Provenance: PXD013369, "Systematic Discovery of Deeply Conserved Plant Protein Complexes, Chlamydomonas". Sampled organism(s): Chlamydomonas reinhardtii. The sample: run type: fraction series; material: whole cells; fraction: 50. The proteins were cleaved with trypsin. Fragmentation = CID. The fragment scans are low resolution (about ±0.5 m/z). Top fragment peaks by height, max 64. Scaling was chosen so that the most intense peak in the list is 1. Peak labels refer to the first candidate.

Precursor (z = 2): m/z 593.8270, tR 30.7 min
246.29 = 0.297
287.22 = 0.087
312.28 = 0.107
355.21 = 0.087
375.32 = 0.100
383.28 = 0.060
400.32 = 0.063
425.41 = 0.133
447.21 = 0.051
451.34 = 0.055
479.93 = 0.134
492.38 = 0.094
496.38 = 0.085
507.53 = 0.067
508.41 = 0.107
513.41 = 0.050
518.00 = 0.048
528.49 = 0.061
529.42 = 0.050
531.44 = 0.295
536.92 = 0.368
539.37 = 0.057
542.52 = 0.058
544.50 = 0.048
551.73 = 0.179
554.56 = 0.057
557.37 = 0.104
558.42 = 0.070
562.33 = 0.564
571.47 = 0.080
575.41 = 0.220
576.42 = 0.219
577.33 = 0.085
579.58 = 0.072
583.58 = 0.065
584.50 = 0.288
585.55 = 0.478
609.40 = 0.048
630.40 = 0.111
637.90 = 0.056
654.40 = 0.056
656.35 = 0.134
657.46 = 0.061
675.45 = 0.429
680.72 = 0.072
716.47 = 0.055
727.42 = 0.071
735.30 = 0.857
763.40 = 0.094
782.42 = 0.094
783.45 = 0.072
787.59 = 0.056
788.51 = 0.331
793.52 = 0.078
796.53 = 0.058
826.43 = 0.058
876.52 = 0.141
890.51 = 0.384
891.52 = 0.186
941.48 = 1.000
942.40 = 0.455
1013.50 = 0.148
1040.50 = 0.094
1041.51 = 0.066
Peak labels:
m/z 246.29: y2
m/z 531.44: y5
m/z 630.40: y6
m/z 793.52: y7
m/z 890.51: y8
m/z 557.37: b5
m/z 656.35: b6
m/z 727.42: b7
m/z 826.43: b8
m/z 941.48: b9
m/z 1040.50: b10
m/z 513.41: y5-H2O
m/z 539.37: b5-H2O
m/z 657.46: b6 M+1
m/z 891.52: y8 M+1
m/z 942.40: b9 M+1
m/z 1041.51: b10 M+1
Candidates, best first: {"[-17.0265]-QGKPYVAVDVK": 0.99}
Modifications: cyclisation to pyroglutamate on the N-terminus
Formula: C55H87N13O16
Calculated mass: 1185.6394 Da
Intensity explained: 34%
Cleavages seen: 8 of 10
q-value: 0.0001
Neutral mass: 1185.639 Da
Order not shown by the fragments: Q1-K3